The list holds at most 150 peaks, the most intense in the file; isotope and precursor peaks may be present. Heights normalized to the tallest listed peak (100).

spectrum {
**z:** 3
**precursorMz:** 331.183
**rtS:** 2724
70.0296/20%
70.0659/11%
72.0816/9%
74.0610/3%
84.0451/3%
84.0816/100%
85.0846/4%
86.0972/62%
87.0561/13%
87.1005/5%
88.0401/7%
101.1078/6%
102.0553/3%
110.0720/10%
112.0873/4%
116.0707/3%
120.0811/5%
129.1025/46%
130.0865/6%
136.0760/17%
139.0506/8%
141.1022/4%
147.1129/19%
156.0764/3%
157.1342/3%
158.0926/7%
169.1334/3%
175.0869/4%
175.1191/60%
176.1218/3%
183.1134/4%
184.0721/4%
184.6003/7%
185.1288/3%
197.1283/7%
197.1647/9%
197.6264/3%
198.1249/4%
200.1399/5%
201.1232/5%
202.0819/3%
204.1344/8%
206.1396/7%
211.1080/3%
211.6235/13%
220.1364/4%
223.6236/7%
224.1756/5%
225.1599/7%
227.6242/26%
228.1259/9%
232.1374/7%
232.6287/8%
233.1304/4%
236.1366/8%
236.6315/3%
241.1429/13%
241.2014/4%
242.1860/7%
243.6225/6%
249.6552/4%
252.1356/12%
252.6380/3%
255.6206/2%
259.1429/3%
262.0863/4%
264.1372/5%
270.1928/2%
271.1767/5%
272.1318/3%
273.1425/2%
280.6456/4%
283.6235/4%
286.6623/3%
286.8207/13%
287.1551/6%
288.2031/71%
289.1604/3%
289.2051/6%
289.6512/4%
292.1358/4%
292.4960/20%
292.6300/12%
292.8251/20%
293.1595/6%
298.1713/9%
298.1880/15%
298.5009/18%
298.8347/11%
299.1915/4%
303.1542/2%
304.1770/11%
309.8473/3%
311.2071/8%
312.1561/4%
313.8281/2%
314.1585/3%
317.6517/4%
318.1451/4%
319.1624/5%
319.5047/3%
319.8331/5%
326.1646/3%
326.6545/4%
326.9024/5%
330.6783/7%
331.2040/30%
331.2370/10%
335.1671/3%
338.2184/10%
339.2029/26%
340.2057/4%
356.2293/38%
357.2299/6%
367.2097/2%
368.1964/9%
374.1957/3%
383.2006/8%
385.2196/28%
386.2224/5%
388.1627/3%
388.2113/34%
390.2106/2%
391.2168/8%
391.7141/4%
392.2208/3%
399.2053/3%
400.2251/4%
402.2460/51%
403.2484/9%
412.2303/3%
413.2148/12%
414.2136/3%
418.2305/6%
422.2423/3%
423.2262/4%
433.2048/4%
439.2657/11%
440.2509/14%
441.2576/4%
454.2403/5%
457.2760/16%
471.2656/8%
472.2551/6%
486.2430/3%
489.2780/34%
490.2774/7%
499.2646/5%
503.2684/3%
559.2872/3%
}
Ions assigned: 84.0816 is Imm-K-NH3, 85.0846 is Imm-K-NH3 iso1, 86.0972 is Imm-L/I, 87.0561 is Imm-N, 87.1005 is Imm-L/I iso1, 101.1078 is a1, 112.0873 is Imm-R-NH3, 158.0926 is y1-NH3, 175.1191 is y1, 176.1218 is y1 iso1, 224.1756 is b2-H2O, 225.1599 is b2-NH3, 236.1366 is y4-H2O^2, 236.6315 is y4-NH3^2, 242.1860 is b2, 243.6225 is b4-NH3^2, 252.1356 is b4^2, 252.6380 is b4^2 iso1, 270.1928 is y2-H2O, 271.1767 is y2-NH3, 288.2031 is y2, 289.2051 is y2 iso1, 338.2184 is b3-H2O, 339.2029 is b3-NH3, 340.2057 is b3-NH3 iso1, 356.2293 is b3, 357.2299 is b3 iso1, 385.2196 is y3-NH3, 386.2224 is y3-NH3 iso1, 402.2460 is y3, 403.2484 is y3 iso1, 439.2657 is b4-CH4SO, 471.2656 is y4-H2O, 472.2551 is y4-NH3, 486.2430 is b4-NH3, 489.2780 is y4, 490.2774 is y4 iso1, 503.2684 is b4
Proposed peptides:
1. KLNM[+15.9949]SNIR (99%)
Mods: oxidation on M4; Formula: C40H74N14O13S; Calculated mass: 990.5280 Da; Matched intensity: 44%; Source protein: RNA polymerase-associated protein RTF1 (RTF1, P53064); Taxon: Saccharomyces cerevisiae; Precursor neutral mass: 990.527 Da; Order not shown by the fragments: K1-L2

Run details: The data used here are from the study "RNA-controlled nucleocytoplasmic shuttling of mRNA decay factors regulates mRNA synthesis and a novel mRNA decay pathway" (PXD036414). Organism of origin: Saccharomyces cerevisiae. Recorded for this sample: treatment: anti-FLAG pull-down (bait Xrn1-FLAG); extract: SDS-PAGE in-gel tryptic digest. Digestion enzyme: trypsin. Instrument = Q Exactive; fragmentation = HCD.